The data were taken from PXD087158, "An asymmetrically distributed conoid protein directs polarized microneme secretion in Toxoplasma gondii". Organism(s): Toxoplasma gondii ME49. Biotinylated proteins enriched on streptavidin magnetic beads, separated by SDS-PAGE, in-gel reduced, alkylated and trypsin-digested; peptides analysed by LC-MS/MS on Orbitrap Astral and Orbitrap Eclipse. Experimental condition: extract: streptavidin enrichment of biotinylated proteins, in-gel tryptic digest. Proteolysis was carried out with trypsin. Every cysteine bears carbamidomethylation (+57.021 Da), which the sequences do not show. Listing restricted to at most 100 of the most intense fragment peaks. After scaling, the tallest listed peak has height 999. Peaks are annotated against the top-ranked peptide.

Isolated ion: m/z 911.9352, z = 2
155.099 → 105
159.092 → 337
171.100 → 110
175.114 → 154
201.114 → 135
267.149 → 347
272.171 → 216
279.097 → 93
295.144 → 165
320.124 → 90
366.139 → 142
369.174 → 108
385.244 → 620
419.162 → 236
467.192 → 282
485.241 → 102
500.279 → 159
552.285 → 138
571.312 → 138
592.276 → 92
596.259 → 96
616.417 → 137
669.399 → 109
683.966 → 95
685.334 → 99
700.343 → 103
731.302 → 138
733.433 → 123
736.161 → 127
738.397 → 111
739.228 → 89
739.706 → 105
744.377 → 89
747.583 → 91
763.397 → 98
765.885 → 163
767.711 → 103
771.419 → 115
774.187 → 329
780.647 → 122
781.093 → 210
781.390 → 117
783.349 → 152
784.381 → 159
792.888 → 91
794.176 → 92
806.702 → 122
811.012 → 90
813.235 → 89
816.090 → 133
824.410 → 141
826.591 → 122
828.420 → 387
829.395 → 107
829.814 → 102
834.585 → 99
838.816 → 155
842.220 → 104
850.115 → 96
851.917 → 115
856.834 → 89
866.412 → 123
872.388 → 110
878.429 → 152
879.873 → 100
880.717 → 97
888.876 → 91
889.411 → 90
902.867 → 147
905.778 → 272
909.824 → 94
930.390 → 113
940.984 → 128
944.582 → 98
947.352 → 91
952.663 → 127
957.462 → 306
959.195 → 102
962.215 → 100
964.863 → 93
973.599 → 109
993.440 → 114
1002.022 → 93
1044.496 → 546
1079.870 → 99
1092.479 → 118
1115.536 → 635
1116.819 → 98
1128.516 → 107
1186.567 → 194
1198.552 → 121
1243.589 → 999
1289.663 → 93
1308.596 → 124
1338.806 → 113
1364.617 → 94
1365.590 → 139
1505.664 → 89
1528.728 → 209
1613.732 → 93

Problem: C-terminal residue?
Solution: Arginine, symbol R.

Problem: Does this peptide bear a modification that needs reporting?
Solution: Modifications to report: none.

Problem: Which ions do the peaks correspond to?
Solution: 267.15: a2+ | 295.14: b2+ | 320.12: internal FGD | 467.19: b4+ | 500.28: y4+ | 828.42: y8+ | 829.40: y17-H2O++ | 957.46: y9+ | 1044.50: y10+ | 1115.54: y11+ | 1186.57: y12+ | 1243.59: y13+ | 1528.73: y16+

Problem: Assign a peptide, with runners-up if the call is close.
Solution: FFGDLGAASEGAEADPLR 0.98

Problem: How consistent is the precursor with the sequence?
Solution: The error is +1.4 ppm relative to the theoretical m/z of 911.9339.

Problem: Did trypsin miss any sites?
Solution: There are none.

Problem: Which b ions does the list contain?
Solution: b2 and b4.